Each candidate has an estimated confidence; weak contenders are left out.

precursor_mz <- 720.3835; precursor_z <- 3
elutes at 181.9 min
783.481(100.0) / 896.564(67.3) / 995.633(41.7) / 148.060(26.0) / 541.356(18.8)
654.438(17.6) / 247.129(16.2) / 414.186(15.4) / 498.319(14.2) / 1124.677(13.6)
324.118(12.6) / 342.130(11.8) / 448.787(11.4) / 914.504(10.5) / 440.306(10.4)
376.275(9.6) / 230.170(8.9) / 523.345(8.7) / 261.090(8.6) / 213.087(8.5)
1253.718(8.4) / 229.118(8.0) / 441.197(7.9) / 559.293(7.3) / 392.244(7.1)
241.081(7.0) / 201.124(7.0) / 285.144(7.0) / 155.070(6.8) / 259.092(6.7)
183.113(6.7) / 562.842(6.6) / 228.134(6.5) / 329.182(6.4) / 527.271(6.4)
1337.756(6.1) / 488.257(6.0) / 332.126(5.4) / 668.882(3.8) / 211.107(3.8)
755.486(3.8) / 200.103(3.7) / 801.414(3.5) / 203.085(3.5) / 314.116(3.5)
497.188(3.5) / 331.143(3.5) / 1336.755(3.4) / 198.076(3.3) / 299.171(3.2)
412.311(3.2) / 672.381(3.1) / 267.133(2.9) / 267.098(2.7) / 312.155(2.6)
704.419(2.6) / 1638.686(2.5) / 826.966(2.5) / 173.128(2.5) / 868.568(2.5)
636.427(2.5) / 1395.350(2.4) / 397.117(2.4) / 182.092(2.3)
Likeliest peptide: [TMT6plex]-PLTLELVEETVQAMEVE
Reliability: 99%
Calculated monoisotopic mass: 2158.1282 Da
Error: +0.2 ppm
Matched intensity: 69%
Backbone bonds with an ion: 10 of 16
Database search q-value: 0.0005
Protein: Proteasome subunit beta type-10 (PSMB10, P40306)
Species: Homo sapiens
Order not fixed by the main ion series: P1-L2, T10-E15
Identified fragments: 783.481: b5, 896.564: b6, 995.633: b7, 148.060: y1, 541.356: b3, 654.438: b4, 247.129: y2, 1124.677: b8, 440.306: b2, 230.170: tag ion, 523.345: b3-18, 261.090: internal ME, 1253.718: b9, 229.118: y2-18, 241.081: internal EE-18, 201.124: internal TV, 259.092: internal EE, 183.113: internal TV-18, 228.134: internal VQ, 329.182: internal TVQ, 332.126: internal AME, 755.486: a5, 200.103: internal QA, 203.085: internal AM, 314.116: internal AME-18, 331.143: internal QAM, 1336.755: b10-18, 299.171: internal VQA, 412.311: a2, 173.128: internal TV-28, 868.568: a6, 636.427: b4-18

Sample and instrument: The analysed material came from Homo sapiens. Experimental condition: material: lung tissue; clinical group: never-smoker lung adenocarcinoma without EGFR or ALK alteration; extract: tryptic peptides, high-pH reversed-phase fraction, global proteome; fraction: 8. Digestion enzyme: trypsin. Run on Q Exactive, fragmented with HCD.